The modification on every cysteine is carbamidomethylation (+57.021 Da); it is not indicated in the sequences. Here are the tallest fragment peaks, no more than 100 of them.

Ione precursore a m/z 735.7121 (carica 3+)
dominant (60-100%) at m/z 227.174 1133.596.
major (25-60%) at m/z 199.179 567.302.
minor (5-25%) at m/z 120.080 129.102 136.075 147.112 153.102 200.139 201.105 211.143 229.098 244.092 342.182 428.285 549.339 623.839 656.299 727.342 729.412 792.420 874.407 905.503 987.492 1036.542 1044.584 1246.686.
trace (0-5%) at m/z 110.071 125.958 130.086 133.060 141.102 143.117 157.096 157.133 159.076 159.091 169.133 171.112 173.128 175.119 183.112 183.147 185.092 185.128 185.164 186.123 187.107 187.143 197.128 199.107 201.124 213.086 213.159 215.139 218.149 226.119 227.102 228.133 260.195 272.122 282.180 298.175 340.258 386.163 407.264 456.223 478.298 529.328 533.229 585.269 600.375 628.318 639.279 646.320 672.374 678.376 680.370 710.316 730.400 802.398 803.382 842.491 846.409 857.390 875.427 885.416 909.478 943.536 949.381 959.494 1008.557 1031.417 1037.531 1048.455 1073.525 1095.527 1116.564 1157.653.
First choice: GVDQGACFNVLTTLEATPLAK
Reliability: 90%
Monoisotopic mass: 2204.1147 Da
Share of listed intensity explained: 16%
Backbone bonds with an ion: 13 of 20
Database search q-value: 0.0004
Precursor neutral mass: 2204.114 Da
Order taken from the database: G1-V2, Q4-N9, P18-L19
Ion assignments: 147.112 y1; 218.149 y2; 428.285 y4; 529.328 y5; 600.375 y6; 729.412 y7; 842.491 y8; 943.536 y9; 1044.584 y10; 1157.653 y11; 157.096 b2; 272.122 b3; 949.381 b9; 1048.455 b10; 130.086 y1-17; 200.139 y2-18; 201.124 y2-17; 1031.417 b10-17; 129.102 a2; 120.080 F immonium

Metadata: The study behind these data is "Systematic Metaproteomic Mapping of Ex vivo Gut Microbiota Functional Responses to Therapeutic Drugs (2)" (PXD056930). The sample: organism: human gut metagenome; material: feces (ex vivo cultured gut microbiota). The digesting enzyme was trypsin. The instrument in this experiment was Orbitrap Exploris 480; ions were fragmented by HCD.